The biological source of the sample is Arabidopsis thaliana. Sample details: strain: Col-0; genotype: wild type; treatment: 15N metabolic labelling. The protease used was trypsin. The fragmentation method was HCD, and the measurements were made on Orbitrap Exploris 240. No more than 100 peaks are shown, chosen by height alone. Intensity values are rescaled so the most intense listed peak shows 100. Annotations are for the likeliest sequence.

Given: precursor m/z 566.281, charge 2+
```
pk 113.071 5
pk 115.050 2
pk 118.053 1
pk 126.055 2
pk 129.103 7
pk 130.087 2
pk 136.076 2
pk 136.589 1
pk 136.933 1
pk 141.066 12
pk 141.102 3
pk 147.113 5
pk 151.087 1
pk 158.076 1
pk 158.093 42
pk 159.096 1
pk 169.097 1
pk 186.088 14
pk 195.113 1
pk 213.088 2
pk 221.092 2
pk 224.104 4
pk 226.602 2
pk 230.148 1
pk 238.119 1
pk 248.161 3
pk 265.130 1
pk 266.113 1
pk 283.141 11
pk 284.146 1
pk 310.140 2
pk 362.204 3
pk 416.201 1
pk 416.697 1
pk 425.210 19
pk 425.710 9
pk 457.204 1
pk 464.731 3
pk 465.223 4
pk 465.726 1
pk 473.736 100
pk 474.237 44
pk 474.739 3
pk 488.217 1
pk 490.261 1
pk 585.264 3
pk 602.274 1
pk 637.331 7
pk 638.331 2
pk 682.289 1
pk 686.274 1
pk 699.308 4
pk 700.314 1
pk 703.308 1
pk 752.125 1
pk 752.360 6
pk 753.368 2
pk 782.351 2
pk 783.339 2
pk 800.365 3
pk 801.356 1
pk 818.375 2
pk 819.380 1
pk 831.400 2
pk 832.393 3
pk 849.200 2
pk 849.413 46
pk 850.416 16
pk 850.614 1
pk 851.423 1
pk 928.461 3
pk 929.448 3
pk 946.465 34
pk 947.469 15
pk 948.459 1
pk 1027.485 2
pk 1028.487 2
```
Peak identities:
129.103,y1-H2O
130.087,y1-NH3
141.102,internal-AP-CO
147.113,y1
158.093,a2
159.096,a2 M+1
169.097,internal-AP
186.088,b2
195.113,internal-PP
213.088,internal-PD
230.148,y2-H2O
248.161,y2
265.130,b3-H2O
266.113,b3-NH3
283.141,b3
284.146,b3 M+1
310.140,internal-PPD
362.204,y3
416.201,y7-H2O^2
416.697,y7-NH3^2
425.210,y7^2
425.710,y7^2 M+1
464.731,y8-H2O^2
465.223,y8-NH3^2
465.726,y8-NH3^2 M+1
473.736,y8^2
474.237,y8^2 M+1
474.739,y8^2 M+2
488.217,internal-PDFQ
490.261,y4
585.264,internal-PPDFQ
637.331,y5
638.331,y5 M+1
699.308,internal-PPDFQN
700.314,internal-PPDFQN M+1
703.308,internal-PDFQNT
752.360,y6
753.368,y6 M+1
831.400,y7-H2O
832.393,y7-NH3
849.413,y7
850.416,y7 M+1
851.423,y7 M+2
928.461,y8-H2O
946.465,y8
947.469,y8 M+1
Ranked matches:
* NAPPDFQNTK | secure, 99%
Mods: none
Molecular formula: C49H74N14O17
Matched intensity: 88%
Cleavages seen: 8 of 9
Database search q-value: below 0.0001
Residues the ladder does not order: N1-A2